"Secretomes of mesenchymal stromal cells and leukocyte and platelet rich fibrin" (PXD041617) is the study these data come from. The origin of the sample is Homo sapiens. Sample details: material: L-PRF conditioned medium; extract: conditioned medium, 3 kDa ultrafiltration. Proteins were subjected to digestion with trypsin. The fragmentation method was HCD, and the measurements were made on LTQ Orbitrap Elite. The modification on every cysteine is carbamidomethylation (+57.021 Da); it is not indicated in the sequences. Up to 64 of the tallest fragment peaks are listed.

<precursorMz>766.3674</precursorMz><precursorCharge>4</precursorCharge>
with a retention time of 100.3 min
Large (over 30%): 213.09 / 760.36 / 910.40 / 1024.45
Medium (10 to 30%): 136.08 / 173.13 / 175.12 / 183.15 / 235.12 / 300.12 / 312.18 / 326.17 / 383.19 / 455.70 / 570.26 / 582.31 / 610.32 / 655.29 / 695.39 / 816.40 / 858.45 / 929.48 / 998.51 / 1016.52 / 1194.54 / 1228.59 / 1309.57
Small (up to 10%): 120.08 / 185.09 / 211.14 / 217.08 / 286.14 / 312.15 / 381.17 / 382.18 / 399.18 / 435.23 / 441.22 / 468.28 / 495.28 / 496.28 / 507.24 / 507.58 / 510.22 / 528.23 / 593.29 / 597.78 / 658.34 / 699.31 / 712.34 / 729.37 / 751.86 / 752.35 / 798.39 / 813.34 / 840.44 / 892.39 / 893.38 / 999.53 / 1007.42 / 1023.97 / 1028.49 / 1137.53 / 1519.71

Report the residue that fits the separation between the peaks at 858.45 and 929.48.
Peak-to-peak difference 71.03; matches alanine (A), residue mass 71.04.

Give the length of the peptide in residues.
The peptide is 27 residues long.

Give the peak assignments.
175.12 = y1; 312.18 = y2; 441.22 = y3; 570.26 = y4; 699.31 = y5; 813.34 = y6; 910.40 = y7; 455.70 = y7^2; 1024.45 = y8; 1137.53 = y9; 1194.54 = y10; 597.78 = y10^2; 1309.57 = y11; 655.29 = y11^2; 1519.71 = y13; 760.36 = y13^2; 507.24 = y13^3; 1023.97 = y18^2; 435.23 = b4; 582.31 = b5; 695.39 = b6; 858.45 = b7; 929.48 = b8; 1016.52 = b9; 1228.59 = b11; 892.39 = y7-18; 893.38 = y7-17; 1007.42 = y8-17; 751.86 = y13-17^2; 840.44 = b7-18; 998.51 = b9-18; 173.13 = a2; 183.15 = int(LP-28); 185.09 = int(SP); 211.14 = int(LP); 213.09 = int(PD); 217.08 = int(SE); 235.12 = int(PH); 286.14 = int(IDG); 300.12 = int(SPD); 312.15 = int(PDV); 326.17 = int(PID); 382.18 = int(PHF); 383.19 = int(PIDG); 496.28 = int(PIDGL); 528.23 = int(PDVSE); 610.32 = int(PIDGLN); 658.34 = int(PHFLY); 729.37 = int(PHFLYA); 120.08 = imm(F); 136.08 = imm(Y)

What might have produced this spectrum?
SLPHFLYASPDVSEPIDGLNPNEEEHR, probability 99%